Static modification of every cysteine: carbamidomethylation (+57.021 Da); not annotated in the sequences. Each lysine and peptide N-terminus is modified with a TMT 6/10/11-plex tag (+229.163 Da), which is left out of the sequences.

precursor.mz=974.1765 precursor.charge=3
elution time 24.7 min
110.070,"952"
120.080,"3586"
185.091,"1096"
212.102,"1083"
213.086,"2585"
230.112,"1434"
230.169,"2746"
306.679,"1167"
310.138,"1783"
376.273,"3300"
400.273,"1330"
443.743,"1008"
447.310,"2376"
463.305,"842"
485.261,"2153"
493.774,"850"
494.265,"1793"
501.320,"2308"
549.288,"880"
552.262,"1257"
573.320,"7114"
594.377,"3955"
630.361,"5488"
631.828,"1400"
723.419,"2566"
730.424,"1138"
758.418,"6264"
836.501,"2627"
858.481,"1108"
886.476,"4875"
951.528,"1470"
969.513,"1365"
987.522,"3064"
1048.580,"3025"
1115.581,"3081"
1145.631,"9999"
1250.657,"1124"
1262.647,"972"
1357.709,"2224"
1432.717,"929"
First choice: GLTEQQTQFTSLPDPPDLEFAK
Certainty: 0.98
Modified residues: only the fixed ones | Chemical formula: C126[13C]8H208N28[15N]2O42 | Monoisotopic mass: 2919.5271 Da | Mass error: -6.7 ppm | Cleavages seen: 17 of 21 | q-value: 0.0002 | Measured neutral mass: 2919.508 Da | Residues the ladder does not order: G1-L2, T10-L12, P13-D14
Fragment matches:
120.080  immonium F
185.091  int PD-28
212.102  int QT-18
213.086  int PD
230.112  int QT
230.169  cleaved tag
310.138  int PDP
376.273  y1
400.273  b2
447.310  y2
501.320  b3
552.262  int PPDLE
573.320  y8^2+
594.377  y3
630.361  b4
723.419  y4
730.424  a5
758.418  b5
836.501  y5
858.481  a6
886.476  b6
951.528  y6
969.513  b7-18
987.522  b7
1048.580  y7
1115.581  b8
1145.631  y8
1262.647  b9
1357.709  y10
1432.717  b11-18

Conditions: Peptides were produced with trypsin as the protease. Peptide fragmentation: HCD.